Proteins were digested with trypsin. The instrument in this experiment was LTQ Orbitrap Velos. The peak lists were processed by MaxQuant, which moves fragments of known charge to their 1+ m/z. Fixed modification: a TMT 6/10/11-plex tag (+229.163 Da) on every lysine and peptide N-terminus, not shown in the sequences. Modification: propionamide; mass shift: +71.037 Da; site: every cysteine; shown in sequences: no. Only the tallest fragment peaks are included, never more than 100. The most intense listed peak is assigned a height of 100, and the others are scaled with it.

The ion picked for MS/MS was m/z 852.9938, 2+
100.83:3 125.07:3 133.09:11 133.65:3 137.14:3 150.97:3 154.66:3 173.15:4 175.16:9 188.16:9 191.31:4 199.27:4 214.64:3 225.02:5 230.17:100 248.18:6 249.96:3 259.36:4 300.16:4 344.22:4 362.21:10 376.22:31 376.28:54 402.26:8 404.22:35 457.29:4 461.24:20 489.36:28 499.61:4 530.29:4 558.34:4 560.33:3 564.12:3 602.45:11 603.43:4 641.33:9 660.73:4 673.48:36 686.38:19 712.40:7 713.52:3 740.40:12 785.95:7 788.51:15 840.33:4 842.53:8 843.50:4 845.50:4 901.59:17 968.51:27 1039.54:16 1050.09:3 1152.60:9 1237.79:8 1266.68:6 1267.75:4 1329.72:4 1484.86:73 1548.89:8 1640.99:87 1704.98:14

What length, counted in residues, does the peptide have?
Residue count: 11.

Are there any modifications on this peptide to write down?
Yes. On the peptide: oxidation on M4.

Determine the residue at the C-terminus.
Lysine, written K.

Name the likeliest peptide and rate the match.
CGPM(ox)VLDALIK (99%)

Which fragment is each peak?
376.28 (y1), 489.36 (y2), 602.45 (y3), 673.48 (y4), 788.51 (y5), 901.59 (y6), 404.22 (b1), 461.24 (b2), 1329.72 (b10), 641.33 (b4-CH4SO), 740.40 (b5-CH4SO), 968.51 (b7-CH4SO), 1039.54 (b8-CH4SO), 376.22 (a1), 530.29 (a3), 1704.98 (prec), 300.16 (int. LDA), 230.17 (whole tag)

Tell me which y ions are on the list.
y1, y2, y3, y4, y5 and y6.

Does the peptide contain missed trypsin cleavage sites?
Count: 0.

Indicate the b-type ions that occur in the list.
b1, b2 and b10.